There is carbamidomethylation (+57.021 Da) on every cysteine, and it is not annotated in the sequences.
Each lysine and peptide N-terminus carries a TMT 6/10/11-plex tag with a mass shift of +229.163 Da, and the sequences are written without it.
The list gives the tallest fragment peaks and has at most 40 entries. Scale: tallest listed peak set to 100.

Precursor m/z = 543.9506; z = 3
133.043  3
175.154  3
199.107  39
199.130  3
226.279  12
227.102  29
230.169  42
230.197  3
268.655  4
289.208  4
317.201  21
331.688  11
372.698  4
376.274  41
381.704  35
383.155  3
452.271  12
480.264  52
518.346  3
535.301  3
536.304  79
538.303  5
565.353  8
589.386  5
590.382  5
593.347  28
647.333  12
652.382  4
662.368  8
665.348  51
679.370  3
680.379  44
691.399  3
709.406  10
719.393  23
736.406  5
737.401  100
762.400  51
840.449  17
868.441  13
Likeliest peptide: SYLSGMPECK
Match probability: 0.99
Modified residues: only the fixed ones
Chemical formula: C65[13C]8H118N14[15N]2O21S2
Precursor mass error: -0.5 ppm
Stretches of unproven order: none
Fragment ions: immonium C(cam) = 133.043 | PE-CO internal = 199.107 | PE internal = 227.102 | intact tag = 230.169 | y2^2+ = 268.655 | a1 = 289.208 | b1 = 317.201 | y4-H2O^2+ = 372.698 | y1 = 376.274 | y4^2+ = 381.704 | a2 = 452.271 | b2 = 480.264 | y2 = 536.304 | a3 = 565.353 | b3 = 593.347 | y3-H2O = 647.333 | a4 = 652.382 | b4-H2O = 662.368 | y3 = 665.348 | b4 = 680.379 | a5 = 709.406 | b5-H2O = 719.393 | b5 = 737.401 | y4 = 762.400 | a6 = 840.449 | b6 = 868.441

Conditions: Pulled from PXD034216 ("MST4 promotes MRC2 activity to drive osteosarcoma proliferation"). Sampled organism(s): Homo sapiens. Conditions of this sample: strain: SaOS-2; material: osteosarcoma cells; tmt mix: MST4 overexpression and empty vector control, three replicates each. Proteins were proteolysed with trypsin. The instrument in this experiment was Orbitrap Fusion; ions were fragmented by HCD.